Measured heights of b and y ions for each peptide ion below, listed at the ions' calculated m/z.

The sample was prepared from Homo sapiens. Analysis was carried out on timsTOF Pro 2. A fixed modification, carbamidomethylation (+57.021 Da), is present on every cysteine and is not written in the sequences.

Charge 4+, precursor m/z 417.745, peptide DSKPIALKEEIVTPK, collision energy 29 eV
244.166	52	y2
345.213	57	y3
444.282	55	y4
472.277	34	y8++
541.298	32	b5
556.303	57	b10++
557.366	47	y5
612.335	42	b6
669.406	54	y12++
686.408	56	y6
725.419	39	b7
815.451	100	y7
943.546	21	y8
982.557	49	b9

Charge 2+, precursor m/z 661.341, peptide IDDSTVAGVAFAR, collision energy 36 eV
393.224	51	y3
431.177	81	b4
464.262	78	y4
532.225	63	b5
620.352	100	y6
691.389	50	y7
702.330	51	b7
790.457	94	y8
891.505	79	y9
978.537	86	y10
1076.526	58	b11
1208.591	64	y12

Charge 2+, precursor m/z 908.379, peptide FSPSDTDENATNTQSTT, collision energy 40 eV
752.342	83	y7
823.379	100	y8
879.337	65	b8
1064.417	83	b10
1595.646	70	b15

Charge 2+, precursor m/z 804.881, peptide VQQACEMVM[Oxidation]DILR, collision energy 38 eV
228.134	100	b2
356.193	81	b3
401.287	64	y3
427.230	71	b4
516.314	71	y4
587.261	84	b5
663.349	96	y5
716.303	40	b6
762.418	57	y6
847.344	24	b7
893.458	26	y7
946.412	35	b8
1022.501	71	y8
1093.448	17	b9
1182.532	47	y9
1253.569	40	y10
1321.558	32	b11
1381.627	4	y11

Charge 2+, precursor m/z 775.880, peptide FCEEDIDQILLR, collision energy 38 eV
308.106	67	b2
401.287	90	y3
437.149	79	b3
514.371	62	y4
566.192	53	b4
642.430	100	y5
681.218	80	b5
757.457	63	y6
794.303	35	b6
870.541	65	y7
985.568	68	y8
1037.388	60	b8
1114.610	22	y9
1243.653	62	y10

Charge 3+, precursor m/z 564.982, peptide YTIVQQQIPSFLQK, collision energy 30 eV
275.171	48	y2
311.682	42	y5++
360.208	36	y6++
378.202	31	b3
477.271	29	b4
535.324	24	y4
605.329	26	b5
608.838	24	y10++
719.409	100	y6
733.388	23	b6
861.446	24	b7
960.551	7	y8
974.531	29	b8